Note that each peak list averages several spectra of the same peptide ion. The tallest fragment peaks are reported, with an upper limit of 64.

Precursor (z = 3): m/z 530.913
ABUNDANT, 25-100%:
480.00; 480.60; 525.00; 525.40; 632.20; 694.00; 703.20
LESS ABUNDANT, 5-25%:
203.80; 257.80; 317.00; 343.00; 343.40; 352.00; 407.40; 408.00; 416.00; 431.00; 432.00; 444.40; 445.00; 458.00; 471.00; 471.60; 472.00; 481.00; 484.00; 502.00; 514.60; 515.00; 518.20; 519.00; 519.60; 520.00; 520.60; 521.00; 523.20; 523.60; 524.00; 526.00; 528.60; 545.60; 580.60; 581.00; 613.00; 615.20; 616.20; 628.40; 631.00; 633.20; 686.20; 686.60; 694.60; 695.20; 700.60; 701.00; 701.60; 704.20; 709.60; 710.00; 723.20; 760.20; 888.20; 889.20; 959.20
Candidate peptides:
* TAEEAEEQANSNLGK (confidence 0.99)
Molecular formula: C63H103N19O29
Identified fragments: 317.00 (y3), 343.00 (y7-H2O++), 352.00 (y7++), 416.00 (y8++), 431.00 (b4), 444.40 (b8++), 471.00 (b9-H2O++), 480.00 (b9++), 484.00 (b5-H2O), 502.00 (b5), 518.20 (y5), 525.00 (parent-H2O+++), 580.60 (y11++ or b11++), 613.00 (b6-H2O), 615.20 (y6-NH3), 631.00 (b6), 632.20 (y6), 633.20 (y6 isotope), 686.20 (y7-NH3), 703.20 (y7), 704.20 (y7 isotope), 709.60 (y13++), 723.20 (b14++), 760.20 (b7), 888.20 (b8), 959.20 (b9)

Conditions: The sample is from Danio rerio. Fragmented using CID. The fragment scans are low resolution (about ±0.5 m/z).